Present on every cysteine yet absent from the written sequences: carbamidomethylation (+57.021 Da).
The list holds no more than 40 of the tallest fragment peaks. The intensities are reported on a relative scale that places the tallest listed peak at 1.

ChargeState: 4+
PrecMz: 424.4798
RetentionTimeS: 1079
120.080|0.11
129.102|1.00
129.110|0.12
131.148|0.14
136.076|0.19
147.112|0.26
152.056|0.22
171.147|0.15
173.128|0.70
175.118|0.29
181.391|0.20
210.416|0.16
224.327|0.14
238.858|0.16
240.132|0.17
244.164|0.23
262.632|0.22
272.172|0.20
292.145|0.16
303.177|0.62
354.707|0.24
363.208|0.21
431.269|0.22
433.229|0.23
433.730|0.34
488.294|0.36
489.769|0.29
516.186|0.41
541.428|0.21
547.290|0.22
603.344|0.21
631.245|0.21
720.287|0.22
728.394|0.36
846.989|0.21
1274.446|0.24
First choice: HETRLVEIDNGKQR, firm
Formula: C70H119N25O24; Calculated mass: 1693.8860 Da; Precursor mass error: +2.4 ppm; Share of listed intensity explained: 25%; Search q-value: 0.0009; From protein: Prelamin-A/C (Lmna, P48678); Precursor neutral mass: 1693.890 Da
Ions assigned:
175.12,y(1)
262.63,b(4)++
303.18,y(2)
431.27,y(3)
433.23,b(7)++
488.29,y(4)
489.77,b(8)++
547.29,b(9)++

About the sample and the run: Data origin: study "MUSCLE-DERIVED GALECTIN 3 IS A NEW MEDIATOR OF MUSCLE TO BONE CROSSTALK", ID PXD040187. Sample: Mus musculus. The proteins had been digested by trypsin. Acquisition was done on Q Exactive.